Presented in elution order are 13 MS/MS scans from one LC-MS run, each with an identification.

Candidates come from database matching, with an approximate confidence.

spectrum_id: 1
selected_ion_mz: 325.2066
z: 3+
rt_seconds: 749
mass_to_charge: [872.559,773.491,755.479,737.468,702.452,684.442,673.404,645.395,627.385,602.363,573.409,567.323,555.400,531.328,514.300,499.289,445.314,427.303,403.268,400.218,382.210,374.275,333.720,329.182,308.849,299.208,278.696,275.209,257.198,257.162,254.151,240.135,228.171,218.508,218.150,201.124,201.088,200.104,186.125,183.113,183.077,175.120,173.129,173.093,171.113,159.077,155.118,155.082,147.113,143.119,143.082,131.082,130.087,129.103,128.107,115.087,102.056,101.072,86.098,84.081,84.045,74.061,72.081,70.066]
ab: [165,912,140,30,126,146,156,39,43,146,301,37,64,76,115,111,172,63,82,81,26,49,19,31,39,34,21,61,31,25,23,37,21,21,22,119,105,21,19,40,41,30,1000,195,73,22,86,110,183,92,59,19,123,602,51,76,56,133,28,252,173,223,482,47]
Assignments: 147.11 y1; 74.06 y1++; 275.21 y2; 374.28 y3; 445.31 y4; 573.41 y5; 702.45 y6; 773.49 y7; 872.56 y8; 201.12 b2; 129.10 y1-H2O; 130.09 y1-NH3; 257.20 y2-H2O; 427.30 y4-H2O; 278.70 y5-NH3++; 684.44 y6-H2O; 755.48 y7-H2O; 183.11 b2-H2O; 254.15 b3-H2O; 173.13 a2; 143.12 internal-VA-CO; 171.11 internal-VA; 173.09 internal-AE-CO; 183.08 internal-AE-H2O; 201.09 internal-AE; 228.17 internal-VK; 299.21 internal-KAV; 329.18 internal-AEK; 400.22 internal-AEKA; 72.08 imm. V; 84.05 imm. E-H2O; 84.08 imm. K-NH3; 102.06 imm. E
Proposed sequence: TVAEKAVKK
Reliability: near certain, 99%

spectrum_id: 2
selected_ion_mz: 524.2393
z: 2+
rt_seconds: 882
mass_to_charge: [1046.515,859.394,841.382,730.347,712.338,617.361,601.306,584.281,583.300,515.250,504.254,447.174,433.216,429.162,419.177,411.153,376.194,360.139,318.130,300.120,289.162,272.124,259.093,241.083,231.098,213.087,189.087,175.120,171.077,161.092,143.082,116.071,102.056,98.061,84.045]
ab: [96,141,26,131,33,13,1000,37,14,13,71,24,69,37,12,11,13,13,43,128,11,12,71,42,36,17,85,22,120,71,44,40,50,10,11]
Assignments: 175.12 y1; 289.16 y2; 376.19 y3; 433.22 y4; 504.25 y5; 601.31 y6; 730.35 y7; 859.39 y8; 189.09 b2; 318.13 b3; 447.17 b4; 583.30 y6-H2O; 584.28 y6-NH3; 712.34 y7-H2O; 841.38 y8-H2O; 171.08 b2-H2O; 300.12 b3-H2O; 429.16 b4-H2O; 161.09 a2; 419.18 a4; 213.09 internal-TE-H2O; 231.10 internal-TE; 241.08 internal-EE-H2O; 259.09 internal-EE; 360.14 internal-TEE; 84.05 imm. E-H2O; 102.06 imm. E
Proposed sequence: STEEPAGSNR
Reliability: near certain, 99%

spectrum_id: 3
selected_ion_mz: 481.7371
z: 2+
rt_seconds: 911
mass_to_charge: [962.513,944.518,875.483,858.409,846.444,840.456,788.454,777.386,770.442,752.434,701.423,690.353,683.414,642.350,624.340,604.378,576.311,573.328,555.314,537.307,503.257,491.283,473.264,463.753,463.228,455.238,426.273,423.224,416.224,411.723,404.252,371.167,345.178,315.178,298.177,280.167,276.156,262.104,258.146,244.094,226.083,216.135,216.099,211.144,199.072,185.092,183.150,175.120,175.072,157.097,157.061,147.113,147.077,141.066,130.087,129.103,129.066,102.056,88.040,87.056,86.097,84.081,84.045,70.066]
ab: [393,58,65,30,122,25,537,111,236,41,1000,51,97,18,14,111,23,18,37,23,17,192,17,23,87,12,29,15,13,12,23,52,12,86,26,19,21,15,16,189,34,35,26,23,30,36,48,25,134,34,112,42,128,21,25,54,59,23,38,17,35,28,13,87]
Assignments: 175.12 y1; 463.23 y4; 576.31 y5; 690.35 y6; 777.39 y7; 87.06 a1; 86.10 imm. L/I
Proposed sequence: NASNISNSR
Reliability: very likely, 90%
Probable second peptide in the scan: SSSPISKEK [z=2] - 147.11 y1; 175.07 b2; 262.10 b3; 276.16 y2; 404.25 y3; 491.28 y4; 701.42 y6; 788.45 y7; 875.48 y8

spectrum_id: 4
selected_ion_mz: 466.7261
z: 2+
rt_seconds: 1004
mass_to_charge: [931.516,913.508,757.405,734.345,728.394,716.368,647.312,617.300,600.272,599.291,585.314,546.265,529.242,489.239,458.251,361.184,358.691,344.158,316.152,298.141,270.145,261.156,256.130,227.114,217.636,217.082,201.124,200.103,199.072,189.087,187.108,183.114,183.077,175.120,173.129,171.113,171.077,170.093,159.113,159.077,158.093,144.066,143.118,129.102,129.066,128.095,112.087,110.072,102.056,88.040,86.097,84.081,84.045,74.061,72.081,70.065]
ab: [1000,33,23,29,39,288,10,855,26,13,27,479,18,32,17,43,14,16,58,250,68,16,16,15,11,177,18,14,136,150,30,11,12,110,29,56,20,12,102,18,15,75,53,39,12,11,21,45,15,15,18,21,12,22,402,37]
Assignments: 175.12 y1; 361.18 y3; 489.24 y4; 546.27 y5; 617.30 y6; 716.37 y7; 358.69 y7++; 217.08 b2; 316.15 b3; 158.09 y1-NH3; 344.16 y3-NH3; 529.24 y5-NH3; 599.29 y6-H2O; 600.27 y6-NH3; 199.07 b2-H2O; 298.14 b3-H2O; 88.04 a1; 189.09 a2; 129.07 internal-AG; 143.12 internal-VA-CO; 171.11 internal-VA; 173.13 internal-TV-CO; 183.11 internal-TV-H2O; 201.12 internal-TV; 72.08 imm. V; 74.06 imm. T; 84.05 imm. E-H2O; 102.06 imm. E; 112.09 imm. R-NH3
Proposed sequence: DTVAGQGER
Reliability: near certain, 99%

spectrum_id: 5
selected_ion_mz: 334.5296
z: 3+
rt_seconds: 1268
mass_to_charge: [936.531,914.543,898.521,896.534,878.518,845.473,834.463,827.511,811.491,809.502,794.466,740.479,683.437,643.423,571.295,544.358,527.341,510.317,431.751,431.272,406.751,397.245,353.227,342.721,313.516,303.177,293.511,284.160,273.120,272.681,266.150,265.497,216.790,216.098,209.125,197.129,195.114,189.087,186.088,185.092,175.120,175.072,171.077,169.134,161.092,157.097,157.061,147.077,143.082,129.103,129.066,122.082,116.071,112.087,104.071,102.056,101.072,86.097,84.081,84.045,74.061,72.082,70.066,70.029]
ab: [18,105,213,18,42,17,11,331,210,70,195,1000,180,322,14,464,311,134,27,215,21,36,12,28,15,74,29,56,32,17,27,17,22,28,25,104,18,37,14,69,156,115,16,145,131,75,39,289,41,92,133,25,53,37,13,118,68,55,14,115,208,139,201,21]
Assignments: 175.12 y1; 303.18 y2; 431.27 y3; 544.36 y4; 272.68 y4++; 643.42 y5; 740.48 y6; 827.51 y7; 914.54 y8; 175.07 b2; 809.50 y7-H2O; 896.53 y8-H2O; 157.06 b2-H2O; 147.08 a2; 157.10 internal-SP-CO; 169.13 internal-PV-CO; 185.09 internal-SP; 197.13 internal-PV; 266.15 internal-SPV-H2O; 284.16 internal-SPV; 397.25 internal-SPVL; 70.07 imm. P; 72.08 imm. V; 84.05 imm. Q-NH3; 84.08 imm. K-NH3; 86.10 imm. L/I; 101.07 imm. Q; 112.09 imm. R-NH3
Proposed sequence: SSSPVLKQR
Reliability: near certain, 99%
Probable second peptide in the scan: TSQGVPVRR [z=3] - 189.09 b2; 527.34 y4; 683.44 y6; 811.49 y7; 898.52 y8

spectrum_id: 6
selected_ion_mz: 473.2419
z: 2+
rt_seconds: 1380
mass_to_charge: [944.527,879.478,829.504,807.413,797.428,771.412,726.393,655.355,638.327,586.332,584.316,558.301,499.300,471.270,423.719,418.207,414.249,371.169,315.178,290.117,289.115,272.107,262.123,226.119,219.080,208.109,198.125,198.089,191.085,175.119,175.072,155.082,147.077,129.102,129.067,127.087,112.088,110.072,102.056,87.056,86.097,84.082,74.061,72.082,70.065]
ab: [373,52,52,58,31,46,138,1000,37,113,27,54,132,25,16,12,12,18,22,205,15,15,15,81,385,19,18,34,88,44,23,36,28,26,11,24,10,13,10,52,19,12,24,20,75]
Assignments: 175.12 y1; 499.30 y4; 586.33 y5; 771.41 y7; 175.07 b2; 289.12 b3; 147.08 a2; 70.07 imm. P; 86.10 imm. L/I; 87.06 imm. N; 112.09 imm. R-NH3
Proposed sequence: SSNASPINR
Reliability: very likely, 90%

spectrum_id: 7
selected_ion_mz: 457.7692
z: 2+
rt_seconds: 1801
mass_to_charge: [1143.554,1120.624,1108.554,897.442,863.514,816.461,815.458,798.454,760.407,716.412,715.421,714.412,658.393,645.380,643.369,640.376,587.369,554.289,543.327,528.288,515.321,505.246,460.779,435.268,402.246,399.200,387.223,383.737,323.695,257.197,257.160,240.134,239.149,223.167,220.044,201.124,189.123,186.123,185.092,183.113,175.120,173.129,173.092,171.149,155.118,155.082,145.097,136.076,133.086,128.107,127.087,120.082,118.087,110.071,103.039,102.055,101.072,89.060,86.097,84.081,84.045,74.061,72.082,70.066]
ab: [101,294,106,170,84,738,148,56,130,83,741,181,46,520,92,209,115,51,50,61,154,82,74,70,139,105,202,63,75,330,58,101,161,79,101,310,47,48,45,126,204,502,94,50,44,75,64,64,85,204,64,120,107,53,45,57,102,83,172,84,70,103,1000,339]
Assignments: 118.09 y1; 189.12 y2; 387.22 y4; 515.32 y5; 643.37 y6; 714.41 y7; 815.46 y8; 201.12 b2; 183.11 b2-H2O; 173.13 a2; 70.07 imm. P; 72.08 imm. V; 74.06 imm. T; 84.05 imm. Q-NH3; 84.08 imm. K-NH3; 101.07 imm. Q
Proposed sequence: VTAQKPTAV
Reliability: near certain, 99%
Probable second peptide in the scan: VTGAGKGIGR [z=2] - 175.12 y1; 402.25 y4; 658.39 y7; 715.42 y8; 816.46 y9

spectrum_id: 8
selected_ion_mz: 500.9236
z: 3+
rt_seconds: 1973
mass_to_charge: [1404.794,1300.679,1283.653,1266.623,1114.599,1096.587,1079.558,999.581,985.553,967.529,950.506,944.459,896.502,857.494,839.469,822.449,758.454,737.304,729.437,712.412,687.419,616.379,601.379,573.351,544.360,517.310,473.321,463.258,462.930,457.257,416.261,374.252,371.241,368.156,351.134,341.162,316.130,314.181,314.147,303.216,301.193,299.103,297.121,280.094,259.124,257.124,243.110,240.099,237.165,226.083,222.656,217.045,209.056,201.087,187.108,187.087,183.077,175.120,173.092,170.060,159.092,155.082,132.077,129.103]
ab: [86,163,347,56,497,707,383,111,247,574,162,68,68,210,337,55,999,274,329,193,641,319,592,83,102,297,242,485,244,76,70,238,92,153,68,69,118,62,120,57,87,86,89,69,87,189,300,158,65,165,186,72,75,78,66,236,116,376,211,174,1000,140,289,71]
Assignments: 175.12 y1; 303.22 y2; 374.25 y3; 473.32 y4; 237.17 y4++; 544.36 y5; 601.38 y6; 301.19 y6++; 729.44 y7; 857.49 y8; 985.55 y9; 1114.60 y10; 1300.68 y11; 201.09 b2; 712.41 y7-NH3; 1096.59 y10-H2O; 1283.65 y11-NH3; 183.08 b2-H2O; 173.09 a2; 257.12 internal-QQ; 314.15 internal-QQG; 316.13 internal-WE; 159.09 imm. W
Proposed sequence: EAWEQQQGAVAKR
Reliability: near certain, 99%

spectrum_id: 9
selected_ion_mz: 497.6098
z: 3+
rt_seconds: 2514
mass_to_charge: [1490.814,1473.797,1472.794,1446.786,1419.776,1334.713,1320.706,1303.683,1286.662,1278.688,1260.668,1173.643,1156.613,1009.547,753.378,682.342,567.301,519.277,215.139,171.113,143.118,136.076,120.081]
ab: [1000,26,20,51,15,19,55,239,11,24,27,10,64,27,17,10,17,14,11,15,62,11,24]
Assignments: 567.30 y5; 1173.64 y9; 1320.71 y10; 1419.78 y11; 171.11 b2; 1009.55 y8-NH3; 1156.61 y9-NH3; 1303.68 y10-NH3; 143.12 a2; 1490.81 parent; 120.08 imm. F
Proposed sequence: AVFFFRRHGTPR
Reliability: very likely, 90%

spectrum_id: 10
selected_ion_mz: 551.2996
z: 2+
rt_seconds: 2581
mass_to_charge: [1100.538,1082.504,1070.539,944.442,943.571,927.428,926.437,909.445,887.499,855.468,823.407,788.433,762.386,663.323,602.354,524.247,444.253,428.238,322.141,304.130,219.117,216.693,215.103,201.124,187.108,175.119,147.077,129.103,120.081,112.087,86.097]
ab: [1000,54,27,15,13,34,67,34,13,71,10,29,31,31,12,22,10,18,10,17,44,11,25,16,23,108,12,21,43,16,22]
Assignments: 602.35 y5; 788.43 y6; 887.50 y7; 444.25 y7++; 215.10 b2; 129.10 y1-H2O; 187.11 a2
Proposed sequence: DVVWETKPK
Reliability: very likely, 90%

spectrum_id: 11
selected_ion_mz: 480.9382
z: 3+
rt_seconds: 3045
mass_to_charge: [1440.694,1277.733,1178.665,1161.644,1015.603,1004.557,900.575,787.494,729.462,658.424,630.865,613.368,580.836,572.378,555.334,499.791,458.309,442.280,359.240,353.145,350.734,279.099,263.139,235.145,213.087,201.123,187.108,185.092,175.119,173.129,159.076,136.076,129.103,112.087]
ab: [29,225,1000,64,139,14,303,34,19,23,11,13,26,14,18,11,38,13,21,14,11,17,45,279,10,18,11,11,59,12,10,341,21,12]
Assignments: 175.12 y1; 350.73 y6++; 787.49 y7; 900.58 y8; 1015.60 y9; 1178.67 y10; 1277.73 y11; 263.14 b2; 555.33 y5-NH3; 442.28 y8-NH3++; 499.79 y9-NH3++; 1161.64 y10-NH3; 580.84 y10-H2O++; 235.15 a2; 173.13 internal-LS-CO; 201.12 internal-LS; 279.10 internal-YD; 112.09 imm. R-NH3; 136.08 imm. Y
Proposed sequence: YVYDLSKGLARR
Reliability: near certain, 99%

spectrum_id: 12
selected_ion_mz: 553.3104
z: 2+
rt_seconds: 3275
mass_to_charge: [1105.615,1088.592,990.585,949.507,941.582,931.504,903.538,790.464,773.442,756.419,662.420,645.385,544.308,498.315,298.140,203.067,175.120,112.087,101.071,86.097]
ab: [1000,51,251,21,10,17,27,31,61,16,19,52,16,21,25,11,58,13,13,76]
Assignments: 175.12 y1; 662.42 y5; 790.46 y6; 990.59 y8; 203.07 b2; 931.50 b8; 498.32 y4-NH3; 645.39 y5-NH3; 773.44 y6-NH3; 298.14 b3-H2O; 544.31 parent-H2O++; 1105.62 parent; 86.10 imm. L/I; 101.07 imm. Q; 112.09 imm. R-NH3
Proposed sequence: DSIQFALRR
Reliability: near certain, 99%

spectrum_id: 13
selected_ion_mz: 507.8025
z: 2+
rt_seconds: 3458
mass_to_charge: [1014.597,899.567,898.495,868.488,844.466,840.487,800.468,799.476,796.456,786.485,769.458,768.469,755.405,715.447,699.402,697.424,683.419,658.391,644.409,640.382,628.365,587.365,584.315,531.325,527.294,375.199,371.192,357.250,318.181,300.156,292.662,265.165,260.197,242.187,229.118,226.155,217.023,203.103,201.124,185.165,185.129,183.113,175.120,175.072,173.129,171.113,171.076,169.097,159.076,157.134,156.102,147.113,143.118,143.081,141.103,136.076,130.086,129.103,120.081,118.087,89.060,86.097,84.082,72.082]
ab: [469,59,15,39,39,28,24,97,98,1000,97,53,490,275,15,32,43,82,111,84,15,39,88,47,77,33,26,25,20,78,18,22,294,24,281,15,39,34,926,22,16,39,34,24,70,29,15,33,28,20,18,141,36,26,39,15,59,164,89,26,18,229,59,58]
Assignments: 147.11 y1; 260.20 y2; 531.33 y4; 644.41 y5; 715.45 y6; 786.49 y7; 899.57 y8; 229.12 b2; 300.16 b3; 371.19 b4; 640.38 b6; 755.41 b7; 868.49 b8; 129.10 y1-H2O; 130.09 y1-NH3; 242.19 y2-H2O; 768.47 y7-H2O; 769.46 y7-NH3; 201.12 a2; 1014.60 parent; 143.08 internal-AA; 157.13 internal-IA-CO; 185.13 internal-IA; 84.08 imm. K-NH3; 86.10 imm. L/I
Proposed sequence: DIAALRDLK
Reliability: near certain, 99%

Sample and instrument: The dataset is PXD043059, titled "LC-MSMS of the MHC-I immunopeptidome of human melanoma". The origin of the sample is Homo sapiens. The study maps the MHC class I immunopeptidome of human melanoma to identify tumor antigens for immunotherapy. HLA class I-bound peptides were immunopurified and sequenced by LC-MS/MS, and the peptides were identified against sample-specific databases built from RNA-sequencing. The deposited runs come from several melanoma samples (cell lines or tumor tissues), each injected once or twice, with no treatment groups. Recorded for this sample: extract: MHC class I immunoprecipitated peptides. No enzymatic digestion preceded the measurement of these peptides. The peptides were measured on orbitrap.